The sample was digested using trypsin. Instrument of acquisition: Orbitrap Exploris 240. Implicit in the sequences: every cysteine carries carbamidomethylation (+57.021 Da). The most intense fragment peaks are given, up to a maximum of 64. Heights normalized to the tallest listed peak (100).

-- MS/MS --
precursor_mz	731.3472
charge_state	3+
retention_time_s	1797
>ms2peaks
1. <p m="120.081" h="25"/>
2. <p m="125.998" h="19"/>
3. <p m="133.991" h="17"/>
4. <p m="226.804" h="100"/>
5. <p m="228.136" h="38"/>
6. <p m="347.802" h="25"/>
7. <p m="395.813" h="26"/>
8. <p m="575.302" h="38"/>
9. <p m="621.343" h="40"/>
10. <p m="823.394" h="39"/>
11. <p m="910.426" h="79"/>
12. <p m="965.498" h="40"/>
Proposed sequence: LNIGEHTQEM[Oxidation]ISSDLGFER
Estimated confidence: 60%
Alternative assignments: none
Measured neutral mass: 2191.020 Da
Annotated peaks:
* 120.081 = immonium F
* 228.136 = b2
* 621.343 = y5
* 823.394 = y7
* 910.426 = y8